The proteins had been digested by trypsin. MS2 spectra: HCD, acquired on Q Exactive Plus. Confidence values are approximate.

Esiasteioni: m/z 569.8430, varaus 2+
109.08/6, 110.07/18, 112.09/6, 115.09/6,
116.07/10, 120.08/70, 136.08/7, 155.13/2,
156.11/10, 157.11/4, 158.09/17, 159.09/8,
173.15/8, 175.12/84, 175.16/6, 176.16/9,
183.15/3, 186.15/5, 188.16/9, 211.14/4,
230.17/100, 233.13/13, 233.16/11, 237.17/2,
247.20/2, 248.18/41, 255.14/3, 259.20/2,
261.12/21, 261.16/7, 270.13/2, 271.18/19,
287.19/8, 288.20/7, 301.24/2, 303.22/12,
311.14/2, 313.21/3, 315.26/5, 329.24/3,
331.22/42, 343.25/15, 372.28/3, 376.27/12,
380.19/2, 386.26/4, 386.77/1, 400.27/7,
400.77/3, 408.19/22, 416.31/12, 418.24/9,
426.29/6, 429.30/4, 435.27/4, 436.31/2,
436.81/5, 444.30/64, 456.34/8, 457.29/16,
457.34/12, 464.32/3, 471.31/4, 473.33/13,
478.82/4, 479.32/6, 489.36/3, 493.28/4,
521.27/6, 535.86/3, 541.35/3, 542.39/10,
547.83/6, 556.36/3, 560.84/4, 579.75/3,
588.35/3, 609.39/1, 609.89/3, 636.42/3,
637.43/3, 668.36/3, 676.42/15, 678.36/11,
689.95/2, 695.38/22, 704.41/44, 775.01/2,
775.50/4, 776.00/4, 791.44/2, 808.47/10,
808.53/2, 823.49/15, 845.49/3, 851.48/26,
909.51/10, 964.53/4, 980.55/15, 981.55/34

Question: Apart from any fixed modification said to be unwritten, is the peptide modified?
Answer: Modified: yes (a TMT 6/10/11-plex tag on the N-terminus).

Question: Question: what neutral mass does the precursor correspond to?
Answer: 1137.671 Da, i.e. (m/z − 1.00728) × 2.

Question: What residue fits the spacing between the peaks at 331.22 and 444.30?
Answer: Gap of 113.08 observed, consistent with residue mass 113.08 for leucine or isoleucine (L/I).

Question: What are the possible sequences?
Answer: (+229.16)-TLPYFIR [99%]

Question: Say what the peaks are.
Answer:
ion	m/z
imm. R-17	112.09
imm. F	120.08
imm. Y	136.08
y1-18	157.11
y1-17	158.09
y1	175.12
internal LP-28	183.15
internal LP	211.14
intact tag	230.17
internal PY-28	233.13
internal FI-28	233.16
internal PY	261.12
internal FI	261.16
y2-17	271.18
y2	288.20
a1	303.22
internal YF	311.14
b1	331.22
internal PYF	408.19
a2	416.31
y3-17	418.24
b2-18	426.29
y3	435.27
b2	444.30
internal LPYF	521.27
b3	541.35
p-18(2+)	560.84
a4	676.42
y5-17	678.36
y5	695.38
b4	704.41
y6-17	791.44
y6	808.47
a5	823.49
b5	851.48

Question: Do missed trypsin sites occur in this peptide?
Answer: No missed sites.